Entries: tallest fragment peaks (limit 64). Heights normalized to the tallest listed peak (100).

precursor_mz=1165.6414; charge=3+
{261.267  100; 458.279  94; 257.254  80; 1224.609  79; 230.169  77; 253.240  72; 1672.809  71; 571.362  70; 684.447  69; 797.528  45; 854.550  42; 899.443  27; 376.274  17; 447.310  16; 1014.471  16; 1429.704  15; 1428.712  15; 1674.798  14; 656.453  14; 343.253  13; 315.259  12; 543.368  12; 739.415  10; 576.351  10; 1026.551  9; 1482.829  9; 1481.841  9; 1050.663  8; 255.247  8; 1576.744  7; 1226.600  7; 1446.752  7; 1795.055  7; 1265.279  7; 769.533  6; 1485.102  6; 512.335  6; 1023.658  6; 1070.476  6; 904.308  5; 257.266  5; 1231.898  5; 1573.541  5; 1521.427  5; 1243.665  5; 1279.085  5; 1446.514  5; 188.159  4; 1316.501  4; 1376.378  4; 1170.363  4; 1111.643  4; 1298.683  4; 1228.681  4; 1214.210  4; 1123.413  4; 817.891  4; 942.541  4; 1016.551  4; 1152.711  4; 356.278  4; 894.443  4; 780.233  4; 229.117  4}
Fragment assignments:
m/z 458.279: b2
m/z 1224.609: y8
m/z 230.169: tag ion
m/z 1672.809: y12
m/z 571.362: b3
m/z 684.447: b4
m/z 797.528: b5
m/z 854.550: b6
m/z 899.443: y5
m/z 376.274: y1
m/z 447.310: y2
m/z 1014.471: y6
m/z 656.453: a4
m/z 343.253: b1
m/z 315.259: a1
m/z 543.368: a3
m/z 739.415: y4
m/z 576.351: y3
m/z 1050.663: b8
m/z 769.533: a5
m/z 512.335: int GPK[TMT6plex]
m/z 229.117: int DI
Putative peptide: [TMT6plex]-IDIILGPVTC[Carbamidomethyl]GPK[TMT6plex]PFGFPIDC[Carbamidomethyl]YEAK[TMT6plex] (99%)
Chemical formula: C154[13C]12H259N32[15N]3O42S2; Calculated monoisotopic mass: 3493.8962 Da; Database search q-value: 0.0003; Protein match: Fibrillin 1 (MGAL_10B052405, A0A8B6FCU4); Residues: 537-561; Taxon: Mytilus galloprovincialis; Neutral mass: 3493.902 Da; Order not shown by the fragments: P7-V8, T9-K13, P14-F17, P18-I19

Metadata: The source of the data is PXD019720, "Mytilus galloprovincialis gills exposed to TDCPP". The material is from Mytilus galloprovincialis. Experimental condition: run type: fraction series; material: gills; mixed conditions: control, solvent control (acetone) and TDCPP 10 µg/L at 7 and 28 days; extract: high pH reversed-phase peptide fraction; fraction: fraction 8. Peptides were generated by digestion with trypsin. Measured on LTQ Orbitrap Elite.